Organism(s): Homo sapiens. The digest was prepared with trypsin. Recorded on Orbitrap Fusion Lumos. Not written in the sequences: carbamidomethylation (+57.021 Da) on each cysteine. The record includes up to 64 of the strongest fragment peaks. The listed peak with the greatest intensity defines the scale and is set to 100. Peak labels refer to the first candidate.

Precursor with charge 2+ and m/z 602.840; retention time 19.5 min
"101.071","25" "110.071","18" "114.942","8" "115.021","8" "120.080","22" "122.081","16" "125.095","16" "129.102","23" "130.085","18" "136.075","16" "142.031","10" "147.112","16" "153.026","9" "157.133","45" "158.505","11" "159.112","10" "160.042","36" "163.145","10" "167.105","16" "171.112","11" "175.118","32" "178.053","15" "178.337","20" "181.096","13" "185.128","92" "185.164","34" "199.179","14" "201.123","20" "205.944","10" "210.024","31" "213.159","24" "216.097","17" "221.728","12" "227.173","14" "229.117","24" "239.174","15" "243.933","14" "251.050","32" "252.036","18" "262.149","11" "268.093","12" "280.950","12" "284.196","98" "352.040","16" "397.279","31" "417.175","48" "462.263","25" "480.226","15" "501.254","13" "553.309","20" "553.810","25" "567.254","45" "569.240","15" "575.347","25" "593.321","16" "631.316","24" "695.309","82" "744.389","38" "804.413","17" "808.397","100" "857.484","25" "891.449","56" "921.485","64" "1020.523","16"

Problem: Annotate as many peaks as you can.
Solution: 175.118 y1 +R, 262.149 y2 +S, 480.226 y4 +M[Oxidation]A, 567.254 y5 +S, 695.309 y6 +Q, 808.397 y7 +L, 921.485 y8 +L, 185.128 b2 +AL, 284.196 b3 +V, 397.279 b4 +L, 631.316 y6-CH4SO, 857.484 y8-CH4SO, 157.133 a2, 101.071 immonium Q

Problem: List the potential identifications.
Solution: ALVLLQSM[Oxidation]ASR 99%

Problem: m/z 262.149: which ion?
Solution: The ion y2 gives the peak at m/z 262.149; it corresponds to the last 2 residues (SR), charge 1+.

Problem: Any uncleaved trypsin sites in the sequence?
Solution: None were missed.